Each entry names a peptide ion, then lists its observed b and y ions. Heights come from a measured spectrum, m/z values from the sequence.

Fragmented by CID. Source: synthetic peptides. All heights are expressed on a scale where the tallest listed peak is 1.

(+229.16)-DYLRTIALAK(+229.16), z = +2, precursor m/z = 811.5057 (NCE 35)
(1277.814 0.020) [y9] (1246.736 0.060) [b9] (1175.699 0.040) [b8] (1062.615 0.030) [b7] (1001.667 0.010) [y7] (991.577 0.020) [b6]
(878.493 0.010) [b5] (845.566 0.080) [y6] (777.446 0.030) [b4] (744.518 0.040) [y5] (639.411 1.000) [y9²⁺] (631.434 0.080) [y4]
(623.871 0.010) [b9²⁺] (621.345 0.020) [b3] (588.353 0.010) [b8²⁺] (560.397 0.050) [y3] (557.879 0.020) [y8²⁺] (508.260 0.020) [b2]
(447.313 0.070) [y2] (376.276 0.070) [y1] (345.197 0.030) [b1]

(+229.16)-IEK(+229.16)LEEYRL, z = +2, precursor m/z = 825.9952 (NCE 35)
(1363.787 0.065) [b7] (1308.736 0.161) [y8] (1200.724 0.936) [b6] (1179.693 0.161) [y7] (1071.681 0.484) [b5] (942.639 0.129) [b4]
(829.555 0.065) [b3] (760.448 1.000) [b8²⁺] (709.352 0.097) [y5] (682.397 0.161) [b7²⁺] (654.872 0.065) [y8²⁺] (600.866 0.194) [b6²⁺]
(590.350 0.226) [y7²⁺] (580.309 0.323) [y4] (536.344 0.097) [b5²⁺] (472.297 0.194) [b2] (451.266 0.742) [y3] (343.254 0.065) [b1]

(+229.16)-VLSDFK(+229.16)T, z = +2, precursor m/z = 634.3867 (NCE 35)
(939.535 0.560) [y6] (826.451 0.380) [y5] (791.450 0.080) [b5] (739.419 0.120) [y4] (644.382 1.000) [b4] (624.392 0.940) [y3]
(574.858 0.550) [b6²⁺] (529.355 0.180) [b3] (477.323 0.130) [y2] (470.271 0.040) [y6²⁺] (442.323 0.330) [b2] (413.729 0.050) [y5²⁺]
(329.239 0.500) [b1]

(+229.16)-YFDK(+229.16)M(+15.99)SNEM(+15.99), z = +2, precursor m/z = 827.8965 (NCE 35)
(1360.697 0.010) [b7] (1262.559 0.060) [y8] (1246.654 0.010) [b6] (1159.622 0.030) [b5] (1115.491 0.050) [y7] (1012.587 0.060) [b4]
(1000.464 0.440) [y6] (745.374 0.750) [b8²⁺] (680.852 0.160) [b7²⁺] (655.329 1.000) [b3] (643.206 0.010) [y5] (631.783 0.020) [y8²⁺]
(623.831 0.040) [b6²⁺] (580.315 0.050) [b5²⁺] (558.249 0.020) [y7²⁺] (540.302 0.070) [b2] (506.797 0.050) [b4²⁺] (393.234 0.090) [b1]

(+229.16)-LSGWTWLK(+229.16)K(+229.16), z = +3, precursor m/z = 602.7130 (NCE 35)
(1073.598 0.080) [b7] (1032.697 0.080) [y4] (960.514 0.080) [b6] (846.618 0.120) [y3] (774.435 0.440) [b5] (733.534 1.000) [y2]
(732.442 0.760) [y8²⁺] (715.932 0.600) [b8²⁺] (688.926 0.160) [y7²⁺] (673.387 0.120) [b4] (660.416 0.160) [y6²⁺] (516.852 0.480) [y4²⁺]
(487.308 0.120) [b3] (430.286 0.120) [b2] (423.812 0.240) [y3²⁺] (376.276 0.400) [y1] (367.270 0.120) [y2²⁺] (343.254 0.240) [b1]

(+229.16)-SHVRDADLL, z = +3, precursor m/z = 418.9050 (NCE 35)
(562.307 1.000) [b8²⁺] (505.764 0.130) [b7²⁺] (412.732 0.070) [b5²⁺] (401.227 0.020) [y7²⁺] (360.213 0.020) [y3] (245.186 0.010) [y2]
(132.102 0.030) [y1]

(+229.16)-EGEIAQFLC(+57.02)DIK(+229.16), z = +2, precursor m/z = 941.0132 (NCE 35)
(1522.814 0.150) [y11] (1505.751 0.190) [b11] (1465.792 0.020) [y10] (1392.667 1.000) [b10] (1336.750 0.190) [y9] (1277.640 0.070) [b9]
(1223.666 0.350) [y8] (1152.628 0.160) [y7] (1117.609 0.220) [b8] (1024.570 0.290) [y6] (1004.525 0.260) [b7] (877.501 0.230) [y5]
(857.457 0.360) [b6] (764.417 0.220) [y4] (729.398 0.280) [b5] (658.361 0.310) [b4] (604.387 0.080) [y3] (545.277 0.430) [b3]
(489.360 0.970) [y2] (416.234 0.040) [b2] (376.276 0.250) [y1] (359.213 0.100) [b1]

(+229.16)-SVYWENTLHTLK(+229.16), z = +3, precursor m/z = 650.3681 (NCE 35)
(1222.631 0.360) [b8] (1109.547 0.200) [b7] (1055.641 0.010) [y7] (1008.499 0.100) [b6] (941.598 0.020) [y6] (894.456 0.340) [b5]
(840.550 0.090) [y5] (816.951 0.040) [y11²⁺] (787.414 0.070) [b11²⁺] (767.417 0.050) [y10²⁺] (765.413 0.210) [b4] (730.872 0.320) [b10²⁺]
(727.466 0.690) [y4] (685.885 0.010) [y9²⁺] (680.348 0.350) [b9²⁺] (592.845 0.070) [y8²⁺] (590.407 1.000) [y3] (579.334 0.160) [b3]
(528.324 0.210) [y7²⁺] (489.360 0.660) [y2] (471.303 0.050) [y6²⁺] (420.779 0.030) [y5²⁺] (416.271 0.060) [b2] (376.276 0.620) [y1]
(364.237 0.270) [y4²⁺] (317.202 0.030) [b1] (188.642 0.010) [y1²⁺]

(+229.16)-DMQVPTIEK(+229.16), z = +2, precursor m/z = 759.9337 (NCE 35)
(1174.670 0.190) [y8] (1143.592 0.100) [b8] (1043.630 0.060) [y7] (1014.549 0.050) [b7] (915.571 0.150) [y6] (901.465 0.030) [b6]
(816.503 1.000) [y5] (800.417 0.020) [b5] (719.450 0.040) [y4] (703.365 0.610) [b4] (618.402 0.040) [y3] (604.296 0.430) [b3]
(505.318 0.100) [y2] (476.238 0.080) [b2] (376.276 0.140) [y1] (345.197 0.140) [b1]